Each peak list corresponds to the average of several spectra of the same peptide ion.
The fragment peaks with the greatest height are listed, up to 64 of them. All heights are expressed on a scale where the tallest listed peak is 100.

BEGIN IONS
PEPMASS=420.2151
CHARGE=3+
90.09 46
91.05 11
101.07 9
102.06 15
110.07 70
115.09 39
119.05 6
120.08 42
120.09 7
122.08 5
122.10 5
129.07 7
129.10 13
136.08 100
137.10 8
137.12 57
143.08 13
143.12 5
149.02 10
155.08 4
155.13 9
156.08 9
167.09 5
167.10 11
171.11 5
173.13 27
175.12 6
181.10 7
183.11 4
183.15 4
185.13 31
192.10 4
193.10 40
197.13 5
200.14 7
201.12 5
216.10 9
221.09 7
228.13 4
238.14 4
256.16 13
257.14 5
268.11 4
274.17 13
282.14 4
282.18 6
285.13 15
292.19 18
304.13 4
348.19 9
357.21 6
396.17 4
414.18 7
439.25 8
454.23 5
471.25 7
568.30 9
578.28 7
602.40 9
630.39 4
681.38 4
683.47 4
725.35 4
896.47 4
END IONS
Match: AAGYTNIEFHK(+8)
ID confidence: 99%
Alternative assignments: none found
Modified residues: a heavy SILAC label on K11 | Formula: C51[13C]6H83N13[15N]2O17 | Calculated monoisotopic mass: 1257.6233 Da | Explained intensity: 49% | Bond coverage: 7 of 10 | Protein: D-3-phosphoglycerate dehydrogenase (serA, P0A9T0) | Order taken from the database: G3-Y4, T5-N6
Annotated peaks:
imm Y 136.08
imm H 110.07
y1-H2O 137.12
imm F 120.08
a2 115.09
y2 292.19
imm E 102.06
y2-H2O 274.17
b2 143.08
y4 568.30
y1 155.13
y3 439.25
int(EFH) 414.18
int(EFH-H2O) 396.17
y7 896.47
y5 681.38

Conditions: Species sampled: Escherichia coli. The technique used to fragment the peptides was HCD.